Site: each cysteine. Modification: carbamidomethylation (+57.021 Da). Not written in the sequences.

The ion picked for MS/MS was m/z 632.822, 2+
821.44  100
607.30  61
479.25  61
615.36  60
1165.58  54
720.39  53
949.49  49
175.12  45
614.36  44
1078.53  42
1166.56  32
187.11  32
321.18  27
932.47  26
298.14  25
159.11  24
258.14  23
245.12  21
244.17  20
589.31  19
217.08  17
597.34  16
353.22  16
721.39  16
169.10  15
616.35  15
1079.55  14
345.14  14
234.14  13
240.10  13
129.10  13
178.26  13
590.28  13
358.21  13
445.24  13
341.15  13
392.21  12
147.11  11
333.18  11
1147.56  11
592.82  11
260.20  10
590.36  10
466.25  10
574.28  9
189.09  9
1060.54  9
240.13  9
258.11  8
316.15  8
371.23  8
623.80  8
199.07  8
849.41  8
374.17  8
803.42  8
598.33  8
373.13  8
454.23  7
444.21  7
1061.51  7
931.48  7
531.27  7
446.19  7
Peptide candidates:
1. VSEQTLQSASSK (confident, 99%)
Formula: C51H89N15O22
Matched intensity: 61%
Cleavages seen: 11 of 11
Protein match: Synaptojanin-1 (Synj1, Q8CHC4)
Position in protein: 504-515
Measured neutral mass: 1263.629 Da
Residues whose order the peaks leave open: none
Identified fragments: 129.10 [y1-H2O]; 147.11 [y1]; 159.11 [a2]; 169.10 [b2-H2O]; 187.11 [b2]; 189.09 [int. SE-CO]; 199.07 [int. SE-H2O]; 217.08 [int. SE]; 234.14 [y2]; 240.10 [int. EQ-H2O]; 258.11 [int. EQ]; 298.14 [b3-H2O]; 316.15 [b3]; 321.18 [y3]; 345.14 [int. SEQ]; 392.21 [y4]; 444.21 [b4]; 446.19 [int. SEQT]; 466.25 [y9-H2O^2]; 479.25 [y5]; 574.28 [y11-H2O^2]; 590.28 [y6-NH3]; 607.30 [y6]; 720.39 [y7]; 803.42 [y8-H2O]; 821.44 [y8]; 931.48 [y9-H2O]; 932.47 [y9-NH3]; 949.49 [y9]; 1060.54 [y10-H2O]; 1061.51 [y10-NH3]; 1078.53 [y10]; 1147.56 [y11-H2O]; 1165.58 [y11]

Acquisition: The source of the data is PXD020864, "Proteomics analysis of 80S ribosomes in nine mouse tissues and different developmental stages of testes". Taxonomy: Mus musculus. Sample details: material: brain; time: adult; extract: 80S ribosome (monosome) proteins. The proteins had been digested by trypsin. Recorded with HCD fragmentation (instrument: Orbitrap Fusion Lumos).